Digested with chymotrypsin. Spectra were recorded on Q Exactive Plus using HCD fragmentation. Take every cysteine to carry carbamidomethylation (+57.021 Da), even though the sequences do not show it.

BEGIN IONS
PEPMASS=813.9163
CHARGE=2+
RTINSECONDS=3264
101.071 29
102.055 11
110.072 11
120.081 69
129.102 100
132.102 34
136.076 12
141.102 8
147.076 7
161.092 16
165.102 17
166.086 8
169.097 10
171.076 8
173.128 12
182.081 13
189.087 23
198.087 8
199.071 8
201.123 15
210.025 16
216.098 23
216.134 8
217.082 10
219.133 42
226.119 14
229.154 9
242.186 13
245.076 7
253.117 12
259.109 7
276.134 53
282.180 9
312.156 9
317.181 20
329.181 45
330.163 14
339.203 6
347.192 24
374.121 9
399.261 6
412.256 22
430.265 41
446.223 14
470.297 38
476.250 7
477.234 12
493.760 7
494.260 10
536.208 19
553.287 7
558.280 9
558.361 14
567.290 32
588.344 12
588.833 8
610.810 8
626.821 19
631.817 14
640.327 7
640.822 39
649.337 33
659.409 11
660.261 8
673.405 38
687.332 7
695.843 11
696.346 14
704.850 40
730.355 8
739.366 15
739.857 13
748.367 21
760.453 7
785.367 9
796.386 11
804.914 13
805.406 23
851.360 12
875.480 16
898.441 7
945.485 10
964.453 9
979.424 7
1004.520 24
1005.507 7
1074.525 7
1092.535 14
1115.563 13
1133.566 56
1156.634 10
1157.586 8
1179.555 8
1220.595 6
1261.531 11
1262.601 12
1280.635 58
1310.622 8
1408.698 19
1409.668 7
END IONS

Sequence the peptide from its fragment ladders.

The 2+ precursor at m/z 813.9163 corresponds to a neutral mass of 1625.818 Da.

The y ions, taken from the C-terminus, build up from water plus a proton (19.018):
y1 132.102: +113.084 = L/I
y2 219.133: +87.031 = S
y3 347.192: +128.059 = Q
y4 494.260: +147.068 = F
Remaining mass between the last y ion and MH+: 1132.57 = a stretch of undetermined residues

Starting from a proton (1.007), the b series reads from the N-terminus:
b2 189.087: +188.080 = possibly G + M, or S + T
b3 317.181: +128.094 = K
b4 430.265: +113.084 = L/I
b5 558.361: +128.096 = K
b6 659.409: +101.048 = T
b7 760.453: +101.044 = T
b8 875.480: +115.027 = D
b9 1004.520: +129.040 = E
b10 1133.566: +129.046 = E
b11 1280.635: +147.069 = F
b12 1408.698: +128.063 = Q
From the last b ion to the whole peptide (MH+ - H2O): 200.12 = possibly L/I + S, or T + V

Result: [188.080]KLKTTDEEFQSL, incomplete where a mass is shown. L = Leu or Ile.

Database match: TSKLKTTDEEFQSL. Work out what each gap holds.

- TS: calculated 188.080, observed 188.080
The whole peptide comes to 1625.815 Da, against 1625.818 measured.

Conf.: secure, 99%
Peaks accounted for: immonium Q (101.071); immonium E (102.055); immonium F (120.081); y1 (132.102); a2 (161.092); b2-H2O (171.076); b2 (189.087); internal-QS-H2O (198.087); internal-TD-H2O (199.071); y2-H2O (201.123); internal-QS (216.098); internal-SK (216.134); internal-TD (217.082); y2 (219.133); internal-KL (242.186); internal-DE (245.076); internal-FQ (276.134); b3 (317.181); y3-H2O (329.181); y3-NH3 (330.163); y3 (347.192); internal-DEE (374.121); b4-H2O (412.256); b4 (430.265); internal-KTTD (446.223); y4-H2O (476.250); y4-NH3 (477.234); b9-H2O^2 (493.760); y4 (494.260); b10-H2O^2 (558.280); b5 (558.361); b10^2 (567.290); b11-H2O^2 (631.817); b11^2 (640.822); b6 (659.409); b12-H2O^2 (695.843); b12-H2O^2 13C (696.346); b12^2 (704.850); b13-H2O^2 (739.366); b13-NH3^2 (739.857); b13^2 (748.367); b7 (760.453); p-H2O^2 (804.914); p-NH3^2 (805.406); b8 (875.480); b9 (1004.520); b10-H2O (1115.563); b10 (1133.566); y10-H2O (1179.555); b11 (1280.635); b12 (1408.698)